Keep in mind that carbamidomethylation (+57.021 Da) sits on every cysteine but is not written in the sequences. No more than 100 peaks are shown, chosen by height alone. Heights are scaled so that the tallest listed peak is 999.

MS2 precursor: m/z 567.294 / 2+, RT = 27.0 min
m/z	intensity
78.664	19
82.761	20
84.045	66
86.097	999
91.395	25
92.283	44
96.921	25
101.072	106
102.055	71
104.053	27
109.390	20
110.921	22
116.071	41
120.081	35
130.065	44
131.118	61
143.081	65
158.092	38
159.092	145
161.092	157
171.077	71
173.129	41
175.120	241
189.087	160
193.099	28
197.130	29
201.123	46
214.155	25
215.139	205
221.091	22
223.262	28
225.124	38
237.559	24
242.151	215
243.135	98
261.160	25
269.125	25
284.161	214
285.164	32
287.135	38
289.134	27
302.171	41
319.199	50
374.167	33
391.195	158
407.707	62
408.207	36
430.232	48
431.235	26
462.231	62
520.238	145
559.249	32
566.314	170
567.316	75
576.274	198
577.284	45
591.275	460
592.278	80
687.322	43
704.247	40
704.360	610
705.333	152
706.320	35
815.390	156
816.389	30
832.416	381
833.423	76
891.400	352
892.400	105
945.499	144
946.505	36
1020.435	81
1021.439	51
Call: TSLQLAESER
Confidence in the match: 0.99
Elemental formula: C46H80N14O19
Theoretical neutral mass: 1132.5724 Da
Intensity explained: 66%
Backbone bonds with an ion: 7 of 9
From protein: Methyltransferase type 11 domain-containing protein (FUG_LOCUS258093, A0A4U9FD98)
Protein positions: 221-230
Protein's organism: Gibberella zeae
Neutral mass: 1132.573 Da
Ions assigned: 84.045 [E-H2O immonium], 86.097 [L/I immonium], 101.072 [Q immonium], 102.055 [E immonium], 158.092 [y1-NH3], 161.092 [a2], 171.077 [b2-H2O], 173.129 [internal-SL-CO], 175.120 [y1], 189.087 [b2], 201.123 [internal-SL], 214.155 [internal-LQ-CO], 242.151 [internal-LQ], 284.161 [b3-H2O], 285.164 [b3-H2O 13C], 287.135 [y2-NH3], 302.171 [b3], 374.167 [y3-NH3], 391.195 [y3], 407.707 [y7-H2O^2], 408.207 [y7-H2O^2 13C], 430.232 [b4], 431.235 [b4 13C], 520.238 [y4], 591.275 [y5], 592.278 [y5 13C], 704.360 [y6], 815.390 [y7-NH3], 816.389 [y7-NH3 13C], 832.416 [y7], 833.423 [y7 13C], 945.499 [y8], 946.505 [y8 13C]
Likely interfering peptide: IEWENSAER (2+), giving 243.135 [b2], 462.231 [y4], 576.274 [y5], 891.400 [y7], 1020.435 [y8]

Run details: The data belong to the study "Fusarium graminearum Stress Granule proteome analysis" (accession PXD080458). Species: Fusarium graminearum. Stress granule-enriched fraction separated by SDS-PAGE; bands excised and trypsin digested; EASY-nLC-1000 with PepMap C18, 90 min gradient; Q Exactive, positive mode, data-dependent top-10 HCD. Recorded for this sample: extract: stress granule-enriched fraction. Proteolysis was carried out with trypsin. Spectra from Q Exactive.